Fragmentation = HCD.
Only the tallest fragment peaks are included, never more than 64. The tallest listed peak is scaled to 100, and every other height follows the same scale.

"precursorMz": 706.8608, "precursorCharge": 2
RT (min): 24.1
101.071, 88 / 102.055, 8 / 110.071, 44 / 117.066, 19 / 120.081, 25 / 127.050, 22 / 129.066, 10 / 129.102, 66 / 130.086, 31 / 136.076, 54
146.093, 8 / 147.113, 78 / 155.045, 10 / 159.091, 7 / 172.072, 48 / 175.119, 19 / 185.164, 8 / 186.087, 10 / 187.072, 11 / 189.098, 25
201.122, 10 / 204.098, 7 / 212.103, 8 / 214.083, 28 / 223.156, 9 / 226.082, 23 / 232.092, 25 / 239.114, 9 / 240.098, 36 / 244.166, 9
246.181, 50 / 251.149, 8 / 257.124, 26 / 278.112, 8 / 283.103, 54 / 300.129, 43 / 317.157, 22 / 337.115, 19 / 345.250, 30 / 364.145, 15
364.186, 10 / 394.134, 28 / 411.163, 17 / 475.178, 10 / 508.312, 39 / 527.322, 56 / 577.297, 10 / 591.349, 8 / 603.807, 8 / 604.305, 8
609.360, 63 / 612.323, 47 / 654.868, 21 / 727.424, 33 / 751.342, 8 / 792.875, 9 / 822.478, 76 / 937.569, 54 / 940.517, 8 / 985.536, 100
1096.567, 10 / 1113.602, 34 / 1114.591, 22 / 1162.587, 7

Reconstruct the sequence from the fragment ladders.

Precursor at m/z 706.8608 and 2+, hence neutral mass 1411.707 Da.

Take water plus a proton (19.018) as the start and read the y series from the C-terminus:
y1 147.113: +128.095 = K
y2 246.181: +99.068 = V
y3 345.250: +99.069 = V
y4 508.312: +163.062 = Y
y5 609.360: +101.048 = T
y7 822.478: +213.118 = maybe G + R, or N + V; order not shown
y8 985.536: +163.058 = Y
y9 1113.602: +128.066 = Q
MH+ minus the last y ion: 299.11 = an open gap

Start at 1.007 (a proton) and follow the b series from the N-terminus:
b2 172.072: +171.065 = maybe G + N; order not shown
b3 300.129: +128.057 = Q

That gives (171.065 Da)QQY(213.118 Da)TYVVK; these steps do not settle the rest.

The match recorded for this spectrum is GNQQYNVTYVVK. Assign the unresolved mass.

171.065: GN, 171.064 by calculation
213.118: NV, 213.111 by calculation
Calculated mass 1411.710 Da; observed 1411.707 Da.

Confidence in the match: 99%
Fragment ions: y8 985.536 | imm(Q) 101.071 | y1 147.113 | y7 822.478 | y1-H2O 129.102 | y5 609.360 | imm(Y) 136.076 | b3-NH3 283.103 | y2 246.181 | b2 172.072 | y10-H2O²⁺ 612.323 | b3 300.129 | y4 508.312 | y9 1113.602 | y1-NH3 130.086 | y3 345.250 | internal QQ 257.124 | b4-NH3 411.163 | y9-NH3 1096.567 | internal VT 201.122 | internal VTY 364.186 | b2-NH3 155.045 | y5-H2O 591.349 | internal YN 278.112